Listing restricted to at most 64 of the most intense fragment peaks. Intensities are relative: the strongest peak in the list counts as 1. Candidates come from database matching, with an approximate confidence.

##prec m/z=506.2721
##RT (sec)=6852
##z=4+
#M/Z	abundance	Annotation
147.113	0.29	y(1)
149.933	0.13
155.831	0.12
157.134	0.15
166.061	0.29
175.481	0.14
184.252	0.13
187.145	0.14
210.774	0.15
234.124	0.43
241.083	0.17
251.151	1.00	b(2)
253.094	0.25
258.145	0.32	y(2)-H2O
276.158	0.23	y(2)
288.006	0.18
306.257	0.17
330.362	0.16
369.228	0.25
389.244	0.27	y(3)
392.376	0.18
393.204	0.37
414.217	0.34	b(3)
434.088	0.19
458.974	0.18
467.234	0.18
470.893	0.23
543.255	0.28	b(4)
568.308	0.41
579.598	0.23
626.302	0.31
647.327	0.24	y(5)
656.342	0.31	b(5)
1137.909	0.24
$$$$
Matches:
  IHYEILIHDLQEEIEK (firm, 99%)
Mods: none; Chemical formula: C92H144N22O29; Precursor error: +6.1 ppm; Share of listed intensity explained: 38%; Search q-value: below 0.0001; From protein: Mast cell carboxypeptidase A (Cpa3, P15089); Protein positions: 87-102; Protein's organism: Mus musculus; Observed mass: 2021.059 Da; Order taken from the database: I1-H2, L6-Q11

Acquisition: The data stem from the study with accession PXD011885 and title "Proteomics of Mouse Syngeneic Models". This one is from Mus musculus. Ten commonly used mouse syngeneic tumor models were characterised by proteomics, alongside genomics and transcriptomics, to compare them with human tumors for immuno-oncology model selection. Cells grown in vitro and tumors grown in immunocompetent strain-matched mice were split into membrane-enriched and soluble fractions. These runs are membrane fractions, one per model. Digestion protease: trypsin. Which instrument and fragmentation? Q Exactive and HCD.